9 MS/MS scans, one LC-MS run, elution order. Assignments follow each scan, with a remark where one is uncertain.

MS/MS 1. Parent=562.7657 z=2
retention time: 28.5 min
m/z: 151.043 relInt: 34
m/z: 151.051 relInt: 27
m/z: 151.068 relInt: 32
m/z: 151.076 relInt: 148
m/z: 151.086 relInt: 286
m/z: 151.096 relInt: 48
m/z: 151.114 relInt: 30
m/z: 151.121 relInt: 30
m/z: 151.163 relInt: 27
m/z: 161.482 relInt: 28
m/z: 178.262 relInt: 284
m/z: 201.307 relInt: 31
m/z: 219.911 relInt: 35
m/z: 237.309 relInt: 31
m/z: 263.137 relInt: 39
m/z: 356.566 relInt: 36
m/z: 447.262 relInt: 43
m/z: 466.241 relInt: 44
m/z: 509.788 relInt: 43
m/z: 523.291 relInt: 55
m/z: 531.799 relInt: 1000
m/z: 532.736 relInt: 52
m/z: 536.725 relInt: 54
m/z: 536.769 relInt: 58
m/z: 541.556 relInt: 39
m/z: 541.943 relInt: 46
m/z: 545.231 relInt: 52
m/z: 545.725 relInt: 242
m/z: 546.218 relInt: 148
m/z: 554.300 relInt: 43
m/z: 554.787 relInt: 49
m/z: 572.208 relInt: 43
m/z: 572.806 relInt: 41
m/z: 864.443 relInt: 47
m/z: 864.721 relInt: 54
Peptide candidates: unassigned

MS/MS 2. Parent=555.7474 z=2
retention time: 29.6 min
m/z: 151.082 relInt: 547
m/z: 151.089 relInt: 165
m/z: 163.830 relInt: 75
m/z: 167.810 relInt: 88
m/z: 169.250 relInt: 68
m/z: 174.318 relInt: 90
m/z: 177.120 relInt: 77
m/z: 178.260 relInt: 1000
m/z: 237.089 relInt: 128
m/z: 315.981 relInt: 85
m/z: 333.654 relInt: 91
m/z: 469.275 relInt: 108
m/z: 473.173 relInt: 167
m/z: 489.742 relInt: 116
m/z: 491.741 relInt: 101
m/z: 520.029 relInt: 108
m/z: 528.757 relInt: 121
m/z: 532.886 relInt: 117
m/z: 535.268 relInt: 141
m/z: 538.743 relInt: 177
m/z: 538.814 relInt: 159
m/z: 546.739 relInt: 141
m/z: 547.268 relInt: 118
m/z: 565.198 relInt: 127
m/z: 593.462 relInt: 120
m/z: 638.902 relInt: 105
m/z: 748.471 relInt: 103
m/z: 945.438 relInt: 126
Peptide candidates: not identified

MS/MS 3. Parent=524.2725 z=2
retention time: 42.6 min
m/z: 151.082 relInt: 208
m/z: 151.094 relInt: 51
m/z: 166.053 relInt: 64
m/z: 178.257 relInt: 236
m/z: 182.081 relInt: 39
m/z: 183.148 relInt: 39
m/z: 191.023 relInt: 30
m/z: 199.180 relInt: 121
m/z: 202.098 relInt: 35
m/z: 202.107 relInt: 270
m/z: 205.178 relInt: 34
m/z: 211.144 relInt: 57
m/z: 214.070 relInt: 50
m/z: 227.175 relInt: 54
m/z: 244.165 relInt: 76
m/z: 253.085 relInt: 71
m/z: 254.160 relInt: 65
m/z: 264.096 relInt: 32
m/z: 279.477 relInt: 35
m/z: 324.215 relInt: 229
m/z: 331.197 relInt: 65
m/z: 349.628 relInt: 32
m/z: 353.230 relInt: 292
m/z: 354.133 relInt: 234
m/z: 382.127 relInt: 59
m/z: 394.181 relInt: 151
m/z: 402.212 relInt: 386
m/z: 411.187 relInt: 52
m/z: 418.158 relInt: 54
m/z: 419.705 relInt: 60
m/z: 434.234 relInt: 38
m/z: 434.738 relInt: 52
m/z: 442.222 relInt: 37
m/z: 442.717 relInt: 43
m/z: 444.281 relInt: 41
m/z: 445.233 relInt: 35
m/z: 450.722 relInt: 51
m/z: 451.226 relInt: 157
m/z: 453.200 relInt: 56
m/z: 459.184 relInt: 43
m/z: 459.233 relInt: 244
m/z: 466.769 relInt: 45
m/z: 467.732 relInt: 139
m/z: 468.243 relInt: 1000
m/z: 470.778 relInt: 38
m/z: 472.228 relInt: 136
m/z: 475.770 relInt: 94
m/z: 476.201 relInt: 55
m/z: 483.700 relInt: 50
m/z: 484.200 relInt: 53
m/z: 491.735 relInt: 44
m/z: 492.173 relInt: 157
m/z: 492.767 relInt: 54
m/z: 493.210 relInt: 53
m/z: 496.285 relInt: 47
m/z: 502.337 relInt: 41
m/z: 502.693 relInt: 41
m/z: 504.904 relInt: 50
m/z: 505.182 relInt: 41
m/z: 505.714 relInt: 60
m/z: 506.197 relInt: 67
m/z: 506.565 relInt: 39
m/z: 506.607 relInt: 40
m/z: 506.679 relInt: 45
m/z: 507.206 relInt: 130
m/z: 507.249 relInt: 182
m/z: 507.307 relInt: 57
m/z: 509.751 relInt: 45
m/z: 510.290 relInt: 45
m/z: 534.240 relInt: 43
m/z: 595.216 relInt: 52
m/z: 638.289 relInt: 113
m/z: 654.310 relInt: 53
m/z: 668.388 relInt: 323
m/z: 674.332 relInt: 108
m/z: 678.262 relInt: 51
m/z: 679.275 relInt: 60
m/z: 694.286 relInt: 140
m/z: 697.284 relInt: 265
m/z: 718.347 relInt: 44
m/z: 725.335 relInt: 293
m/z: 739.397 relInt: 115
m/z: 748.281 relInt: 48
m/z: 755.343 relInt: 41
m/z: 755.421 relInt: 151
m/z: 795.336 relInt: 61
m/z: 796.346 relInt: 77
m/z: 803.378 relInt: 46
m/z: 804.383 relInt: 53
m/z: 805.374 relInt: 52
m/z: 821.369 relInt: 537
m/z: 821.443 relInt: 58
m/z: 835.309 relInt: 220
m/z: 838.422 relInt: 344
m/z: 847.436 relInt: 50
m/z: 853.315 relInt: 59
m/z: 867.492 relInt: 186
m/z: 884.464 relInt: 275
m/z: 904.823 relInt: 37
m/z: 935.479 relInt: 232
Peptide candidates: {"ILM(ox)DDLSPK": 0.90}
Matched intensity: 11% | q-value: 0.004 | Organism: Homo sapiens | Residues whose order the peaks leave open: P8-K9
Matched peaks: y7+ (821.369) | y8++ (467.732) | a2+ (199.180) | y6+ (674.332) | y2+ (244.165) | y3+ (331.197) | b2+ (227.175) | b7+ (804.383) | y7++ (411.187) | y4+ (444.281)
Looks chimeric with: RPVPFASEM(ox), 2+, precursor 525.26. Ions: y1+ (166.053) | b2+ (254.160) | b3+ (353.230) | y3+ (382.127) | b6+ (668.388) | y6+ (697.284) | b7+ (755.421) | b8+ (884.464)

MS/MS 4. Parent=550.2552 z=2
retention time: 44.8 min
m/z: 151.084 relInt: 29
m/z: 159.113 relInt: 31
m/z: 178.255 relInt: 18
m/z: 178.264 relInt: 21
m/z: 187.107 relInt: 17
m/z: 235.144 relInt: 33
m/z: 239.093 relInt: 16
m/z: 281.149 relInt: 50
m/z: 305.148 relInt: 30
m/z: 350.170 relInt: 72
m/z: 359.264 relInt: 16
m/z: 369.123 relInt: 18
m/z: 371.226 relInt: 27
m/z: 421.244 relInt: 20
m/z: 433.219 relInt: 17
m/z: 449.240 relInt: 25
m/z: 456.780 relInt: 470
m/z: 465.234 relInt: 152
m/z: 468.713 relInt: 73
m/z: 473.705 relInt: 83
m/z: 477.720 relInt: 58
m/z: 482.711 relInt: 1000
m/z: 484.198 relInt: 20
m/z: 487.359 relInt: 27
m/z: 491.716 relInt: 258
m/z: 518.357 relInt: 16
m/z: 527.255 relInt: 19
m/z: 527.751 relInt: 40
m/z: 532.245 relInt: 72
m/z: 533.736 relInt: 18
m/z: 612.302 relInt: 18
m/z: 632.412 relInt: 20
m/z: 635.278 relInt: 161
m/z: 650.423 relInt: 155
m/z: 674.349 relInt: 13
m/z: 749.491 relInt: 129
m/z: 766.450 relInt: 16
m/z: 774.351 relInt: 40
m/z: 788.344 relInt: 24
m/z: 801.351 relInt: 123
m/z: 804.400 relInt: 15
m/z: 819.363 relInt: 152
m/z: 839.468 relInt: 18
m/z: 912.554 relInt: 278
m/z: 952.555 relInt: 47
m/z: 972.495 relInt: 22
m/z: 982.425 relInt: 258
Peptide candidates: {"RFEDSPSYV": 0.75, "something else": 0.25}
Matched peaks: b8-H2O++ (482.711) | b8++ (491.716) | b8+ (982.425) | b5+ (635.278) | y4+ (465.234) | b7+ (819.363) | b7-H2O+ (801.351) | y3-H2O+ (350.170) | y2+ (281.149) | b3+ (433.219)
Looks chimeric with: SVYVYKVLK, 2+, precursor 549.83. Ions: b2+ (187.107) | y3+ (359.264) | b4+ (449.240) | y4+ (487.359) | b5+ (612.302) | y5+ (650.423) | y6+ (749.491) | b7+ (839.468) | y7+ (912.554) | b8+ (952.555)

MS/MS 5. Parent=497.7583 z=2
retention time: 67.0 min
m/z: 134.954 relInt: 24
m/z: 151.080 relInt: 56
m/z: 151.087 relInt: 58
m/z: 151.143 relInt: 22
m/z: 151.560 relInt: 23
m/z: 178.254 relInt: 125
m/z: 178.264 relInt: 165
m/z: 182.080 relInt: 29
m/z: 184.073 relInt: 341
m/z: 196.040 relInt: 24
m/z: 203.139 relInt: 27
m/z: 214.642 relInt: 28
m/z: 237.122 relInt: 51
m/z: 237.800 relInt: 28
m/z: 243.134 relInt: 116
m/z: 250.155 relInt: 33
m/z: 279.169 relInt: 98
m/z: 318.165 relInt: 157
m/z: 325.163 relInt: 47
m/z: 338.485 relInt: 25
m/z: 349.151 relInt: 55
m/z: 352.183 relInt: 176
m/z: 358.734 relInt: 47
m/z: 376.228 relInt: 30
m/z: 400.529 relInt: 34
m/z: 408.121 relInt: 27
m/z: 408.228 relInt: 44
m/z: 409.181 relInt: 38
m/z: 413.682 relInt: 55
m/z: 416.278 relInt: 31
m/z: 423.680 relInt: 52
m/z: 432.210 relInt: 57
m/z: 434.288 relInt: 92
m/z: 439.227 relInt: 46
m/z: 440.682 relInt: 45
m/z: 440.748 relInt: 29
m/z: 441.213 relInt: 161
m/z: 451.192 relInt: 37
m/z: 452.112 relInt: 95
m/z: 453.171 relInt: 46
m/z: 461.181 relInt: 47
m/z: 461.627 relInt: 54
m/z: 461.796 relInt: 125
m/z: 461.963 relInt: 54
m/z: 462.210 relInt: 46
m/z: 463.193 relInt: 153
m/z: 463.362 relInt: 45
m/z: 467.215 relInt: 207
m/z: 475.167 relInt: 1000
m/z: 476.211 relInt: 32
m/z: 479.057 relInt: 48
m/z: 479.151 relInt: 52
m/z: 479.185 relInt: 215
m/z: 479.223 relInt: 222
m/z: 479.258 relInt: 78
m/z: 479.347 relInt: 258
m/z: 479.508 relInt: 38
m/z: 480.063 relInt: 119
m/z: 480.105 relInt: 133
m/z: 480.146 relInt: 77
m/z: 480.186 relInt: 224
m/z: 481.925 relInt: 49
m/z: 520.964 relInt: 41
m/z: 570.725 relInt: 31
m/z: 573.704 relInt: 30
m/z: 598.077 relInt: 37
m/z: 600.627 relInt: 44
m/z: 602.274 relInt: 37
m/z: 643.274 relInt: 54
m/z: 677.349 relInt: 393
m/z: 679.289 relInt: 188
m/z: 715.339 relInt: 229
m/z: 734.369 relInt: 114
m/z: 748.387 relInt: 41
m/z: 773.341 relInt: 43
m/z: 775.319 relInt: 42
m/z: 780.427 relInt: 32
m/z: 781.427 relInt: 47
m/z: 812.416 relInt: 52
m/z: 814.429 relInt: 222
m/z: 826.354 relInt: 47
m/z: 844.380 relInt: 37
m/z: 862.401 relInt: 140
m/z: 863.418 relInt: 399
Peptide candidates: unidentified

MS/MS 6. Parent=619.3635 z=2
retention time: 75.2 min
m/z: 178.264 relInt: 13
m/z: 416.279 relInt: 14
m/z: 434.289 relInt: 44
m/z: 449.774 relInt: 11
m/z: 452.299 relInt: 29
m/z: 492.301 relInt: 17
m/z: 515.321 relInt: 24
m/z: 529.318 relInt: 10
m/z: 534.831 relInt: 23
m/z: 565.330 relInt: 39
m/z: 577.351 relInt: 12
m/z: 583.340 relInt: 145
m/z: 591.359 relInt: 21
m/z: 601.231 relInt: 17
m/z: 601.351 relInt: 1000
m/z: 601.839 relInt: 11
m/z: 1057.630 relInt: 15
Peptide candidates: unidentified

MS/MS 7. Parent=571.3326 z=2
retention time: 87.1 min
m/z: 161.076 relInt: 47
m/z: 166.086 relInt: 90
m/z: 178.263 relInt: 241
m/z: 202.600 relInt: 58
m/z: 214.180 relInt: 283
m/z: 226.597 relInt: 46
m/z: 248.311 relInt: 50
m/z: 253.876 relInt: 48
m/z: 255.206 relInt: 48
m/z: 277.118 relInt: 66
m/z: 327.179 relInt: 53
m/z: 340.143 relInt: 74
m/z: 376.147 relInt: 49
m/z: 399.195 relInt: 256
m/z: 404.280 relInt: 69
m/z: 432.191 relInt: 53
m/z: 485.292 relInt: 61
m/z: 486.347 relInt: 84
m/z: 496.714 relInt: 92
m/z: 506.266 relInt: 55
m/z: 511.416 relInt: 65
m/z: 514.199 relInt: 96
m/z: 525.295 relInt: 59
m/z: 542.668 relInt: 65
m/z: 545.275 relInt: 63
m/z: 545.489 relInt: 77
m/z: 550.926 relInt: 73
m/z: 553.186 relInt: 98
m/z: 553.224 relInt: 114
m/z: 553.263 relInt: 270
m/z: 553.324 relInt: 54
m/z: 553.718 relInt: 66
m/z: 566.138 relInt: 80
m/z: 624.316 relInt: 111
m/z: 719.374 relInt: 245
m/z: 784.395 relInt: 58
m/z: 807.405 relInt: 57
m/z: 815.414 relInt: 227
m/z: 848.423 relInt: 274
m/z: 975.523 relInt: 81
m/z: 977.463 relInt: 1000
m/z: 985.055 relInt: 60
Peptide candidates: not identified

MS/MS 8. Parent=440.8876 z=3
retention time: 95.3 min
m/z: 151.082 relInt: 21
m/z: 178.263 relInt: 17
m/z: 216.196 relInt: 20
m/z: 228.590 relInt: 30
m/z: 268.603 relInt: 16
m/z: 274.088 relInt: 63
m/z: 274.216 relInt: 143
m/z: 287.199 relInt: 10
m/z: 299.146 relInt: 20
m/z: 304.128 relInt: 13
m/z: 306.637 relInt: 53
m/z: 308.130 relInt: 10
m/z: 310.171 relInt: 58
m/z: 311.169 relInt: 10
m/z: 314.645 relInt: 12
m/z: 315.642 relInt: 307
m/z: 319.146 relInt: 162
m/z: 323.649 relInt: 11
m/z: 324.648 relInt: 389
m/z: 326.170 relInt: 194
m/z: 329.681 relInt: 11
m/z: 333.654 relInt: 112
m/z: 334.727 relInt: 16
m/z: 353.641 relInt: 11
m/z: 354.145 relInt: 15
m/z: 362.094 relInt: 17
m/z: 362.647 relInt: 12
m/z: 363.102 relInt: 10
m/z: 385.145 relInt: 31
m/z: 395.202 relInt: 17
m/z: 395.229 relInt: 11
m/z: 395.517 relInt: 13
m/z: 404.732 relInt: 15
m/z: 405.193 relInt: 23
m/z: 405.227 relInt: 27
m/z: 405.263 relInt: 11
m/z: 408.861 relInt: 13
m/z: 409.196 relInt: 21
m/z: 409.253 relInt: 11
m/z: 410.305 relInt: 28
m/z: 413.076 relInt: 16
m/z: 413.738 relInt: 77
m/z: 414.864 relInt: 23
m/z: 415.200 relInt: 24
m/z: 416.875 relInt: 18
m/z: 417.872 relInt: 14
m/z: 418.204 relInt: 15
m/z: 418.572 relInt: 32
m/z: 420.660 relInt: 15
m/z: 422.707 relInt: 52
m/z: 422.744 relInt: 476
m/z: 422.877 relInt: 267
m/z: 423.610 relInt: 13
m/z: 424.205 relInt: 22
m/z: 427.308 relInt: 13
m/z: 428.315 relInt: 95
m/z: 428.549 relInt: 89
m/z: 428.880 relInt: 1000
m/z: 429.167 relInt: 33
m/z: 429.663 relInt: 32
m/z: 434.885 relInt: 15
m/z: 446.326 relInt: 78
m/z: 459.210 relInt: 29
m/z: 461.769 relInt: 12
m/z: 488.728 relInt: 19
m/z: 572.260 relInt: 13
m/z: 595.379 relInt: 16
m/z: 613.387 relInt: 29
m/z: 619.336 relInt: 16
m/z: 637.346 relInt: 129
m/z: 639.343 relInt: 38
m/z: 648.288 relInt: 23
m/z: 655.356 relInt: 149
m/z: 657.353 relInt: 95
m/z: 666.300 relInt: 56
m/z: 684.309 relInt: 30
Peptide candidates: no reliable match

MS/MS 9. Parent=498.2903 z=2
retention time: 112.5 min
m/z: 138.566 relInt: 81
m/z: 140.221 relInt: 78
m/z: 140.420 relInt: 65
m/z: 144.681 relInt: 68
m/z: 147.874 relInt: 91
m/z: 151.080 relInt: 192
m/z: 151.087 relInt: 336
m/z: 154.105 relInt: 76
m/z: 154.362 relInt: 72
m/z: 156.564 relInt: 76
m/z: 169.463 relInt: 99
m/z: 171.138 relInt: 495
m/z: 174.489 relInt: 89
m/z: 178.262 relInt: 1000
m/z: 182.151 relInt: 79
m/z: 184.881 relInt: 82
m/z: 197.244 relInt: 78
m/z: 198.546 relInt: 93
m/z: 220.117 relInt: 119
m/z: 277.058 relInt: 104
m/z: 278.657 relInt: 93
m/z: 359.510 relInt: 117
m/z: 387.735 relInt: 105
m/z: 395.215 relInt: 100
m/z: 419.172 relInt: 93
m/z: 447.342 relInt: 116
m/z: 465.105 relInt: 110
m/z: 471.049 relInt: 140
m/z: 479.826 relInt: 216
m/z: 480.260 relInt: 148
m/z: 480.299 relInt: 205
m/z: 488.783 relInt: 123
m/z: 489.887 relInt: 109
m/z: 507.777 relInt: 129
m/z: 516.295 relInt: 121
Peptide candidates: unassigned

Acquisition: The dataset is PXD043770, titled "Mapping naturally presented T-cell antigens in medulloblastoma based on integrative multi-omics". The sample was prepared from Homo sapiens. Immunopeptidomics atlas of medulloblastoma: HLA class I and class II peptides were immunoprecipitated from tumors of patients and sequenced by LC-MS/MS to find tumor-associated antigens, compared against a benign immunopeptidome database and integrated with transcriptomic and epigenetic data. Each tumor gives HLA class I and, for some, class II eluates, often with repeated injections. Sample conditions: material: brain tumor tissue; clinical group: medulloblastoma; extract: HLA class I immunoprecipitation (W6/32). Keep in mind that nobody digested this sample with a protease before measuring it. Instrument: Orbitrap Fusion Lumos; fragmentation: CID.